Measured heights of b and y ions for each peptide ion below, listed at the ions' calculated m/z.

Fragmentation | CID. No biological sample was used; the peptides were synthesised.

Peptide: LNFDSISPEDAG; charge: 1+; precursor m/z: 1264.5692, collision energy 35
488.20 | 37 y5; 490.23 | 3 b4; 575.23 | 76 y6; 577.26 | 5 b5;
688.31 | 5 y7; 690.35 | 13 b6; 775.35 | 13 y8; 777.38 | 34 b7;
874.43 | 4 b8; 890.37 | 6 y9; 1003.47 | 14 b9; 1037.44 | 17 y10;
1118.50 | 40 b10; 1151.49 | 1 y11; 1189.54 | 100 b11

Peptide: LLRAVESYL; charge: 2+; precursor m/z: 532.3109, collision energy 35
227.18 | 6 b2; 295.17 | 19 y2; 382.20 | 14 y3; 383.28 | 10 b3;
385.23 | 2 b7^2+; 454.31 | 5 b4; 466.76 | 100 b8^2+; 511.24 | 19 y4;
553.38 | 26 b5; 681.35 | 5 y6; 682.42 | 37 b6; 769.46 | 32 b7;
837.45 | 15 y7; 932.52 | 50 b8; 950.53 | 2 y8

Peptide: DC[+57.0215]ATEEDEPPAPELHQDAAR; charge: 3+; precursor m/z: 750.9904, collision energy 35
276.06 | 4 b2; 347.10 | 4 b3; 448.15 | 5 b4; 518.76 | 21 y9^2+;
554.28 | 2 y10^2+; 560.28 | 2 y5; 577.19 | 5 b5; 602.81 | 4 y11^2+;
651.33 | 100 y12^2+; 697.34 | 1 y6; 706.23 | 6 b6; 715.85 | 12 y13^2+;
773.37 | 25 y14^2+; 821.26 | 5 b7; 837.89 | 40 y15^2+; 902.41 | 33 y16^2+;
950.30 | 17 b8; 952.93 | 43 y17^2+; 988.45 | 42 y18^2+; 1036.52 | 2 y9;
1215.45 | 5 b11

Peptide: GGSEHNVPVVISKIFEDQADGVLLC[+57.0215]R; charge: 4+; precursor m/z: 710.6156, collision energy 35
281.16 | 4 y4^2+; 330.70 | 1 y5^2+; 335.15 | 17 y2; 359.21 | 2 y6^2+;
389.68 | 2 b8^2+; 416.72 | 3 y7^2+; 439.21 | 4 b9^2+; 448.23 | 65 y3;
452.24 | 2 y8^2+; 488.75 | 10 b10^2+; 545.29 | 9 b11^2+; 561.32 | 100 y4;
565.30 | 2 b16^3+; 573.78 | 1 y10^2+; 582.23 | 2 b6; 588.80 | 5 b12^2+;
603.64 | 2 b17^3+; 621.99 | 2 y16^3+; 638.30 | 3 y11^2+; 646.33 | 10 b18^3+;
652.85 | 7 b13^2+; 655.02 | 2 y17^3+; 660.39 | 9 y5; 670.01 | 25 b19^3+;
681.30 | 4 b7; 688.04 | 3 y18^3+; 717.41 | 10 y6; 720.39 | 1 y19^3+;
727.36 | 29 b21^3+; 753.41 | 1 y20^3+; 760.38 | 65 b22^3+; 768.38 | 2 y13^2+;
778.35 | 4 b8; 782.93 | 35 b15^2+; 798.08 | 61 b23^3+; 832.43 | 21 y7;
835.77 | 32 b24^3+; 837.11 | 8 y22^3+; 847.45 | 35 b16^2+; 875.94 | 2 y15^2+;
877.42 | 6 b9; 880.13 | 2 y23^3+; 889.11 | 5 b25^3+; 903.47 | 6 y8;
904.96 | 9 b17^2+; 909.14 | 1 y24^3+; 932.49 | 3 y16^2+; 968.99 | 26 b18^2+;
976.48 | 4 b10; 982.02 | 1 y17^2+; 1004.51 | 17 b19^2+; 1062.02 | 15 b20^2+;
1089.57 | 3 b11; 1090.53 | 67 b21^2+; 1140.07 | 34 b22^2+; 1176.60 | 1 b12;
1196.61 | 4 b23^2+